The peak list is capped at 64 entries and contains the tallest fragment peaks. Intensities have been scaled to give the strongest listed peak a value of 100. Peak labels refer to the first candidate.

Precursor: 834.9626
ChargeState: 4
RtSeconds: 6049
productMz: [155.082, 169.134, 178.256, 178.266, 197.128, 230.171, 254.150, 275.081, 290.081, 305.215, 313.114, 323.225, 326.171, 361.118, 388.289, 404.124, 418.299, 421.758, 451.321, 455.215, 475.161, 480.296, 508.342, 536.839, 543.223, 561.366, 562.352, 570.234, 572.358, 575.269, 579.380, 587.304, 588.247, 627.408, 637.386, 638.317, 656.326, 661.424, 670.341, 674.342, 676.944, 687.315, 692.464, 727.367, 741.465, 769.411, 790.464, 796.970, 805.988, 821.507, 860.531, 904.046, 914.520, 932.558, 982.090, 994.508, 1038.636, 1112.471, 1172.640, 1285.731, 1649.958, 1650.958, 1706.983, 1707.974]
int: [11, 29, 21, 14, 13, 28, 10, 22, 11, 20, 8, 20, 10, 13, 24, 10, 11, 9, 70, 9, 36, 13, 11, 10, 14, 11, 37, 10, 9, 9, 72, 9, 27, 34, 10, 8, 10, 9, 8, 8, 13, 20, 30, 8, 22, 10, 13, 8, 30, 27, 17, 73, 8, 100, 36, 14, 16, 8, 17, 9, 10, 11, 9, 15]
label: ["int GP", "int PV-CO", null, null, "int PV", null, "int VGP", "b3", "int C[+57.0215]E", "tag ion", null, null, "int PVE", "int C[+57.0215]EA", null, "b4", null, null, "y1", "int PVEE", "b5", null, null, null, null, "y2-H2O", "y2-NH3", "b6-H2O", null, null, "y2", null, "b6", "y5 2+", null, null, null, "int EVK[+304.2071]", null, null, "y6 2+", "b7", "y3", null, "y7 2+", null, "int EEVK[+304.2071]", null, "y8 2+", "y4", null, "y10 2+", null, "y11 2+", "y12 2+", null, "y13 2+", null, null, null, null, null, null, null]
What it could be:
1. GGC[+57.0215]EAIVDTGTSLLVGPVEEVK[+304.2071]ELQK[+304.2071] 99%
Mods: carbamidomethylation on C3, a TMTpro tag on K22 and a TMTpro tag on K26
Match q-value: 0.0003
Neutral mass: 3335.821 Da
Order not shown by the fragments: G1-C3, D8-L13, P17-V18

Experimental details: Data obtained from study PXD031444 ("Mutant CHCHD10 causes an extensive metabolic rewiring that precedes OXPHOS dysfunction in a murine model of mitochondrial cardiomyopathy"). organism=Mus musculus. Sample conditions: material: heart. Protease: trypsin. Recorded with HCD fragmentation (instrument: Orbitrap Fusion Lumos).